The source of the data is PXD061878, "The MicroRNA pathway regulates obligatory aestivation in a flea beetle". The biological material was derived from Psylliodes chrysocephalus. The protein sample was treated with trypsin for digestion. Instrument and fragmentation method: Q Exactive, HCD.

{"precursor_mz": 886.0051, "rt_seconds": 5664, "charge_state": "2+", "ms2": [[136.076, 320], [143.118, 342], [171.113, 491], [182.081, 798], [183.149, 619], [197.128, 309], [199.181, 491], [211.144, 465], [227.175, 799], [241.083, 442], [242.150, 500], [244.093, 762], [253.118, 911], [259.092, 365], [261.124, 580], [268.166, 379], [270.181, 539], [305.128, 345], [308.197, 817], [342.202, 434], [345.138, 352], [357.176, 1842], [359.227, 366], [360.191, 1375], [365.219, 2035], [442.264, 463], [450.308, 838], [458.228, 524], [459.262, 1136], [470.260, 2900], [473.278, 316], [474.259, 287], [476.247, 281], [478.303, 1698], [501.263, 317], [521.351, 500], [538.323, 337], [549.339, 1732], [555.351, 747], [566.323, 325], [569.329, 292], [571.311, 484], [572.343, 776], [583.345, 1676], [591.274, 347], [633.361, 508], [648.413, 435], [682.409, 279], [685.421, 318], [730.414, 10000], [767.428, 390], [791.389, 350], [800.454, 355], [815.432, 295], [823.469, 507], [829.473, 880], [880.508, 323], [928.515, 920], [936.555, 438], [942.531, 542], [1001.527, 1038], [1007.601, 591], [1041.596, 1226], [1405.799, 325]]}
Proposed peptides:
  ILDQIPYVVPPLGLAY (prob. 0.99)
Elemental formula: C87H135N17O22
Explained intensity: 74%
Source protein: Cytochrome b-c1 complex subunit 8 (PSYICH_LOCUS4723, A0A9P0G8J7)
Residues: 42-57
Protein's organism: Psylliodes chrysocephalus
Observed mass: 1769.996 Da
Peak assignments: imm Y = 136.08, internal LG-CO = 143.12, internal LG = 171.11, y1 = 182.08, internal IP-CO = 183.15, internal VP = 197.13, a2 = 199.18, internal IP = 211.14, b2 = 227.18, internal QI = 242.15, internal DQ = 244.09, y2 = 253.12, internal PY = 261.12, internal PLG = 268.17, internal PPL = 308.20, b3 = 342.20, internal LDQ = 357.18, internal PYV = 360.19, internal PPLG = 365.22, a4 = 442.26, internal PYVV = 459.26, b4 = 470.26, internal IPYV = 473.28, internal PPLGL = 478.30, internal PPLGLA = 549.34, a5 = 555.35, b5-NH3 = 566.32, b5 = 583.35, y6 = 633.36, y7 = 730.41, y8 = 829.47, b8 = 942.53, b9 = 1041.60, b13 = 1405.80